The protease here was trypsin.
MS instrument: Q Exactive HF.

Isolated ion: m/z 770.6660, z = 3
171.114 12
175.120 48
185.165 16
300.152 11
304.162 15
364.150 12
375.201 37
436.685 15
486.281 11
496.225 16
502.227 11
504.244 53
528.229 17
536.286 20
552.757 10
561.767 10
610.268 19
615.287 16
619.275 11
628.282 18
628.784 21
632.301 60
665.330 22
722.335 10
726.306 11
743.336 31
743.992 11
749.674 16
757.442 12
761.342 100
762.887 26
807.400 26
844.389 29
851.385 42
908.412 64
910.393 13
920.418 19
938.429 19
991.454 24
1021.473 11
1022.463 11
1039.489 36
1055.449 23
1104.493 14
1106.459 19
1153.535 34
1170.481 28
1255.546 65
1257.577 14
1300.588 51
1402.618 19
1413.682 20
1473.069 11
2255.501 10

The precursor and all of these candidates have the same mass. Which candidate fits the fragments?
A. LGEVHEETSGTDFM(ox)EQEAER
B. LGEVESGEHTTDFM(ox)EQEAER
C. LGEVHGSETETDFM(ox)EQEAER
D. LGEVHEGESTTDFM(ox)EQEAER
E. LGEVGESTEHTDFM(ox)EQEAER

Chosen: D (LGEVHEGESTTDFM(ox)EQEAER). Match counts for b and y ions: 17 for A, 17 for B, 16 for C, 19 for D and 15 for E.

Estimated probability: 0.99
Peak identities: 171.11 [b2] | 175.12 [y1] | 300.15 [b3] | 304.16 [y2] | 364.15 [internal TDF] | 375.20 [y3] | 504.24 [y4] | 528.23 [y8++] | 536.29 [b5] | 561.77 [b11-H2O++] | 619.28 [b12-H2O++] | 628.28 [b12++] | 628.78 [b12++ iso1] | 632.30 [y5] | 665.33 [b6] | 743.34 [y6-H2O] | 761.34 [y6] | 844.39 [y7-CH4SO] | 851.39 [b8] | 920.42 [b9-H2O] | 938.43 [b9] | 991.45 [y8-CH4SO] | 1021.47 [b10-H2O] | 1039.49 [b10] | 1055.45 [y8] | 1170.48 [y9] | 1255.55 [b12] | 1402.62 [b13]